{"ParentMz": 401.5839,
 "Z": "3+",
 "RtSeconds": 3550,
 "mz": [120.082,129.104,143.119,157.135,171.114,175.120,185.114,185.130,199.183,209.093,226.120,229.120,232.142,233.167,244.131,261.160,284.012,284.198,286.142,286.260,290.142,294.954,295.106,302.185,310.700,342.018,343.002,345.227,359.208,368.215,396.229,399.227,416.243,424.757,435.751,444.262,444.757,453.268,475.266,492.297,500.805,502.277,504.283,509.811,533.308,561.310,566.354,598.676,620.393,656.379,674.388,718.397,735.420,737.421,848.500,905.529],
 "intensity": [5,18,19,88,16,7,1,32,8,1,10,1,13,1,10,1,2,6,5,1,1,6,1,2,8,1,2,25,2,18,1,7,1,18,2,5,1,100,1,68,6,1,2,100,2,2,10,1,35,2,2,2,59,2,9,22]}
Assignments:
175.12: y1 +R
232.14: y2 +G
345.23: y3 +L
492.30: y4 +F
620.39: y5 +K
310.70: y5(2+)
735.42: y6 +D
368.22: y6(2+)
848.50: y7 +L
424.76: y7(2+)
905.53: y8 +G
453.27: y8(2+)
509.81: y9(2+) +L
566.35: y10(2+) +L
185.13: b2 +AL
475.27: y4-NH3
302.19: y5-NH3(2+)
718.40: y6-NH3
359.21: y6-H2O(2+)
416.24: y7-NH3(2+)
444.26: y8-H2O(2+)
444.76: y8-NH3(2+)
500.81: y9-H2O(2+)
157.14: a2
143.12: internal LG-CO
171.11: internal LG
229.12: internal LD
233.17: internal FL-CO
244.13: internal DK
261.16: internal FL
284.20: internal LLG
286.14: internal GLD
399.23: internal LGLD
504.28: internal LDKF
120.08: F immonium
Proposed sequence: ALLGLDKFLGR
Chance of being right: 99%
Also possible: none in contention
Mods: none; Formula: C56H95N15O14; Monoisotopic mass: 1201.7183 Da; Precursor mass error: +9.6 ppm; Share of listed intensity explained: 91%; Protein: Rab11 family-interacting protein 1 (RAB11FIP1, Q6WKZ4); Residues: 96-106; Order not fixed by the main ion series: none

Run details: Species sampled: Homo sapiens. Proteins were subjected to digestion with trypsin. Dissociation method: HCD.